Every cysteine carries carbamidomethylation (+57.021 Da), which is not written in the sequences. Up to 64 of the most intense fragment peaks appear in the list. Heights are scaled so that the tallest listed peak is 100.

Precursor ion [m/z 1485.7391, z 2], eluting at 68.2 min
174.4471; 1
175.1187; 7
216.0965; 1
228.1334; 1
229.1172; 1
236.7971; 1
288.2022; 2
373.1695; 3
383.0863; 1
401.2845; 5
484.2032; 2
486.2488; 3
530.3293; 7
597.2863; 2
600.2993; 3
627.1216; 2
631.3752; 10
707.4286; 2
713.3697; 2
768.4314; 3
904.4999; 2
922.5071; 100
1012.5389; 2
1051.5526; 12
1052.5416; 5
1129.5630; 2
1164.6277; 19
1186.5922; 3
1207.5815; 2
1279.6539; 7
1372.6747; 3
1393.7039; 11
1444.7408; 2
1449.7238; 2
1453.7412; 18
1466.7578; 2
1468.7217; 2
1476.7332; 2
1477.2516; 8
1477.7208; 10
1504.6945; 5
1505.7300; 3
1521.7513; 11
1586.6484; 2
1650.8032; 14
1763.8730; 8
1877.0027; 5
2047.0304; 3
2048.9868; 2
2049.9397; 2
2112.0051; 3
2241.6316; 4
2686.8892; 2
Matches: {"VQSGLDLFSM[Oxidation]LLEQNDLEPGHTELLR": "99%"}
Mods: oxidation on M10
Chemical formula: C129H208N34O44S
Error: -5.7 ppm
Precursor neutral mass: 2969.464 Da
Fragment assignments: 175.1187 = y1, 216.0965 = int(QS), 228.1334 = b2, 229.1172 = int(LD), 288.2022 = y2, 373.1695 = int(SGLD), 401.2845 = y3, 530.3293 = y4, 600.2993 = b6, 631.3752 = y5, 713.3697 = b7, 768.4314 = y6, 904.4999 = y8-H2O, 922.5071 = y8, 1051.5526 = y9, 1129.5630 = y19++, 1164.6277 = y10, 1207.5815 = b11, 1279.6539 = y11, 1393.7039 = y12, 1449.7238 = b13, 1453.7412 = prec-CH4SO++, 1476.7332 = prec-H2O++, 1477.2516 = prec-NH3++, 1521.7513 = y13, 1650.8032 = y14, 1763.8730 = y15, 1877.0027 = y16, 2047.0304 = y18-CH4SO, 2048.9868 = b18

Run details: Organism(s): Homo sapiens. The proteins underwent trypsin digestion. Fragmented using HCD.